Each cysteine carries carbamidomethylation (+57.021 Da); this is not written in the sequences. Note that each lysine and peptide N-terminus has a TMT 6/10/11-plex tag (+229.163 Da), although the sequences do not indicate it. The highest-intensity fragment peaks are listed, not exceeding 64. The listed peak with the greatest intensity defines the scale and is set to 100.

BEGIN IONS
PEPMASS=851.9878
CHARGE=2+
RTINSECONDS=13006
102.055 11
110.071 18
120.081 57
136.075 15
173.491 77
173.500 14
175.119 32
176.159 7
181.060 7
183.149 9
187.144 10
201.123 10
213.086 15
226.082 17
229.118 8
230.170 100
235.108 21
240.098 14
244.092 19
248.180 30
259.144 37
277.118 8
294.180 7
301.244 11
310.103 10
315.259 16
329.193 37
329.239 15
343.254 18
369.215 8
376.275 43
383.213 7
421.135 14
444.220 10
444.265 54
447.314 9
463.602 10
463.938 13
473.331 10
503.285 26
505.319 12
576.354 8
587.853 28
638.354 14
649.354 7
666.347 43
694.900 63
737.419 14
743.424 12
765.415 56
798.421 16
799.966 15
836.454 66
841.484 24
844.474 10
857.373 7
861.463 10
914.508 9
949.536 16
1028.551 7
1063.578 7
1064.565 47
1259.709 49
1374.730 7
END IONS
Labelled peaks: 175.12 (y1); 1063.58 (y10); 1259.71 (y12); 1374.73 (y13); 329.24 (b1); 444.27 (b2); 301.24 (a1); 120.08 (imm F); 230.17 (whole tag)
What it could be: {"VDPVSGGLSNLLFR": "fairly confident"}
PTMs: only the fixed ones; Theoretical neutral mass: 1701.9617 Da; Bond coverage: 4 of 13; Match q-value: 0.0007; Source protein: Ethanolamine kinase (CHKB, D2D0E0); Position in protein: 71-84; Precursor neutral mass: 1701.961 Da; Order not shown by the fragments: P3-V4, S5-F13

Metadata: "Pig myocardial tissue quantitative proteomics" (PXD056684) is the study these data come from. Taxonomy: Sus scrofa domesticus. The protein sample was treated with trypsin for digestion. Spectra were recorded on Orbitrap Fusion using HCD fragmentation.